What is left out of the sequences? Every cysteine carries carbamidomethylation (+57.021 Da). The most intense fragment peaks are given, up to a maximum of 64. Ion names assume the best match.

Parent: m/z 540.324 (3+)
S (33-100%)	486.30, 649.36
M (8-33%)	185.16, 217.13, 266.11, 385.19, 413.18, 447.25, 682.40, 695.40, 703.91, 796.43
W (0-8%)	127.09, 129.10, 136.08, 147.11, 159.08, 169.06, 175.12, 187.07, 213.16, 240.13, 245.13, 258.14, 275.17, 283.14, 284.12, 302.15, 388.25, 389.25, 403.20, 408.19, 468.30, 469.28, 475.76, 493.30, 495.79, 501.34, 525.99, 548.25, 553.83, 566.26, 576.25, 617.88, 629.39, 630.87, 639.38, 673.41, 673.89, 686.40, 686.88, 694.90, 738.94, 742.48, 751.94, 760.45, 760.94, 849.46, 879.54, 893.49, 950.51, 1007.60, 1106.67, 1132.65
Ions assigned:
147.11 y1
275.17 y2
388.25 y3
501.34 y4
629.39 y5
742.48 y6
879.54 y7
1007.60 y8
1106.67 y9
553.83 y9++
639.38 y10++
703.91 y11++
760.45 y12++
213.16 b2
495.79 b8++
129.10 y1-H2O
258.14 y2-NH3
630.87 y10-NH3++
694.90 y11-H2O++
695.40 y11-NH3++
751.94 y12-NH3++
185.16 a2
What it could be:
1. VIEK[Carbamyl]VQHIQLLQK - 0.85
Mods: carbamylation on K4; Formula: C73H127N21O20; Intensity explained: 24%; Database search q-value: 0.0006; Protein match: Fibrinogen alpha chain (FGA, P02671); Location: 145-157; Observed mass: 1617.950 Da; Order taken from the database: none

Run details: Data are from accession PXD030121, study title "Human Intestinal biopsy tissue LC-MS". Organism of origin: Homo sapiens. The sample: material: colon biopsy tissue; clinical group: severe ulcerative colitis; treatment: none (no infliximab history). Digestion was done with trypsin. Fragmentation: HCD; instrument: Orbitrap Exploris 480.